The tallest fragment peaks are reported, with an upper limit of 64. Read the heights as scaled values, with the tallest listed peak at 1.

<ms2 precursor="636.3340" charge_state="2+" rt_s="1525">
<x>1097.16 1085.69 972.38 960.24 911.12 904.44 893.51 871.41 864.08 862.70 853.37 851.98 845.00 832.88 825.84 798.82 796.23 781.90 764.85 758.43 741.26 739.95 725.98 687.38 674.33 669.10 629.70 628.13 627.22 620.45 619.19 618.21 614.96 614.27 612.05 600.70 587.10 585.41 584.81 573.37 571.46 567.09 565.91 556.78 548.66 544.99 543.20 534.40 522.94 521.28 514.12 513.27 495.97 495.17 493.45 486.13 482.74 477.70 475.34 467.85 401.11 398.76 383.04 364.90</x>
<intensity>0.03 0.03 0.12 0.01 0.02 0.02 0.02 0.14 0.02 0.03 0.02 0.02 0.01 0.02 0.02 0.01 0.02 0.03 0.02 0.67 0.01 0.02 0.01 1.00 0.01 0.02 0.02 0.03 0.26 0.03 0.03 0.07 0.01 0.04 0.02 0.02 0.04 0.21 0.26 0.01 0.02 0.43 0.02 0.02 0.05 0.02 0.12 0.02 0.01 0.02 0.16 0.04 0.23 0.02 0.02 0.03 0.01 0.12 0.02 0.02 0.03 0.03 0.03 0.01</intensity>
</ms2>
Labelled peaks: b4 401.11 | y4 475.34 | y9-H2O 2+ 477.70 | b5 514.12 | y10 2+ 543.20 | b6 585.41 | prec-H2O 2+ 627.22 | y6 687.38 | y7 758.43 | y8-H2O 853.37 | y8 871.41 | y9 972.38 | y10 1085.69
Top candidate: SVLTLAPDNGER
Est. probability: 99%
Modifications: none | Chemical formula: C53H90N16O20 | Error: +1.3 ppm | Bonds covered: 6 of 11 | Protein: Cysteine synthase (C8U37_10336, A0A2T5IP97) | Species: Trichococcus patagoniensis | Observed mass: 1270.653 Da | Residues whose order the peaks leave open: S1-V2, P7-D8, N9-R12

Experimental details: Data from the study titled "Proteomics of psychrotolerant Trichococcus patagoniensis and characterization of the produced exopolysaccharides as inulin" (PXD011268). This sample is of Trichococcus patagoniensis origin. Conditions of this sample: strain: DSM 18806T; material: cells; treatment: growth at 30 °C; extract: French press lysate, in-gel tryptic digest; fraction: gel slice c. The digestion used trypsin. The instrument in this experiment was LTQ Orbitrap; ions were fragmented by CID. Fragment masses are of low resolution, good to about 0.5 m/z.